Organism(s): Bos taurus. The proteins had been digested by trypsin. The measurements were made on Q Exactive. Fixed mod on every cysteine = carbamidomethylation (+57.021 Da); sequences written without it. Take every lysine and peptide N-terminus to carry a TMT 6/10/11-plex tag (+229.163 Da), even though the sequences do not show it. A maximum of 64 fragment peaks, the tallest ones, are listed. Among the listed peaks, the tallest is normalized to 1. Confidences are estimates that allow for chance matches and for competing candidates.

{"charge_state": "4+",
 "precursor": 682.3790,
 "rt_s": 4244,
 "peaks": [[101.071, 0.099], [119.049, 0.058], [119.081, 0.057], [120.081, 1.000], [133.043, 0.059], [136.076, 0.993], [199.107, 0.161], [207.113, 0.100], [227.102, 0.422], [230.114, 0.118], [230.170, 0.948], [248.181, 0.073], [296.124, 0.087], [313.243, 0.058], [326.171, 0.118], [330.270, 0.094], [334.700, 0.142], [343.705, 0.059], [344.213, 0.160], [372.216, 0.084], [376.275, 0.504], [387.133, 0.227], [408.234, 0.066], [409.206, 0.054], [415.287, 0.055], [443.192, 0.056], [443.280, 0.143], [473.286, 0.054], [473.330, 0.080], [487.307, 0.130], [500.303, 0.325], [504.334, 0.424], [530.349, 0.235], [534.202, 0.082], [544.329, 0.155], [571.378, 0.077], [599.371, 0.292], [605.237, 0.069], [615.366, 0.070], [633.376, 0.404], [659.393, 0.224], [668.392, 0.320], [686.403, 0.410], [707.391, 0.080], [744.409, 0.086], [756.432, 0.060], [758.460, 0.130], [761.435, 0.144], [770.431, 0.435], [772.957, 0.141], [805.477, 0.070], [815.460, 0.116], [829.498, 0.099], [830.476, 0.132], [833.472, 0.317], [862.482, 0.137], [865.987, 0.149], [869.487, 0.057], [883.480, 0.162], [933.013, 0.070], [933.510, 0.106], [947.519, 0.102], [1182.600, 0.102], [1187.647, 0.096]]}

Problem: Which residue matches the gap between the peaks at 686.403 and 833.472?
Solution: A gap of 147.069 fits phenylalanine (F), residue mass 147.068.

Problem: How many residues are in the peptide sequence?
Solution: The peptide has 18 residues.

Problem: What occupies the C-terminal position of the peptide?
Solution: Residue: lysine (K).

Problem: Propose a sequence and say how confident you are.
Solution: NVGVSFYADKPEVTQEQK
Confidence: 99%

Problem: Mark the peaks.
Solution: 101.071 immonium Q, 120.081 immonium F, 136.076 immonium Y, 199.107 internal PE-CO, 227.102 internal PE, 230.114 internal TQ, 230.170 tag ion, 326.171 internal PEV, 344.213 b1, 372.216 y4-H2O++, 376.275 y1, 415.287 a2, 443.280 b2, 487.307 y2-NH3, 500.303 b3, 504.334 y2, 544.329 internal ADK, 571.378 a4, 599.371 b4, 615.366 y3-H2O, 633.376 y3, 668.392 b5-H2O, 686.403 b5, 707.391 internal YADK, 744.409 y4-NH3, 761.435 y4, 770.431 b10++, 772.957 y9++, 805.477 a6, 815.460 b6-H2O, 830.476 y10++, 833.472 b6, 862.482 y5, 865.987 y11++, 883.480 b12++, 933.013 b13++, 933.510 b13++ isotope, 947.519 y12++, 1182.600 b9, 1187.647 y8